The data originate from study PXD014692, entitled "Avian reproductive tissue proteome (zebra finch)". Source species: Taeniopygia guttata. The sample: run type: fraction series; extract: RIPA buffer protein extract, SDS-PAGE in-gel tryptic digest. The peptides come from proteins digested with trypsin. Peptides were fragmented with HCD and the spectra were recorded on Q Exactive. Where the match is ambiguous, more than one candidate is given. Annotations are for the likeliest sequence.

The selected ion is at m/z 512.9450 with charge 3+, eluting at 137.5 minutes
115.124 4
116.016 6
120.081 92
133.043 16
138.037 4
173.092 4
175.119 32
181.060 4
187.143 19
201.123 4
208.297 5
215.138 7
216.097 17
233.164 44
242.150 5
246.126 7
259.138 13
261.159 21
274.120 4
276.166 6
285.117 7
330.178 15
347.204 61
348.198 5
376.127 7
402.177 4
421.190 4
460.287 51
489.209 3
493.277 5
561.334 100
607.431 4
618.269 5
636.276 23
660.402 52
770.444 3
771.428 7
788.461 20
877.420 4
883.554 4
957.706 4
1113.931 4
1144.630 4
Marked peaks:
- 175.119: y1 +R
- 276.166: y2 +T
- 347.204: y3 +A
- 460.287: y4 +L
- 561.334: y5 +T
- 660.402: y6 +V
- 788.461: y7 +Q
- 261.159: b2 +FL
- 636.276: b5 +SQC[+57.0215]
- 877.420: b7 +LQ
- 259.138: y2-NH3
- 770.444: y7-H2O
- 771.428: y7-NH3
- 330.178: b3-H2O
- 618.269: b5-H2O
- 233.164: a2
- 173.092: internal AT
- 187.143: internal TL-CO
- 201.123: internal LS
- 215.138: internal TL
- 216.097: internal SQ
- 242.150: internal LQ
- 246.126: internal C[+57.0215]L-CO
- 274.120: internal C[+57.0215]L
- 376.127: internal SQC[+57.0215]
- 402.177: internal QC[+57.0215]L
- 489.209: internal LSQC[+57.0215]
- 120.081: immonium F
- 133.043: immonium C(cam)
Leading candidate: FLSQC[+57.0215]LQVTLATR
Probability correct: 0.99
Other contenders: none in contention
Share of listed intensity explained: 91%
Bond coverage: 9 of 12
Protein match: Hemoglobin alpha, subunit D (HBAD, B5FXM1)
Residues: 100-112
Protein's organism: Taeniopygia guttata
Residues the ladder does not order: F1-L2, S3-C5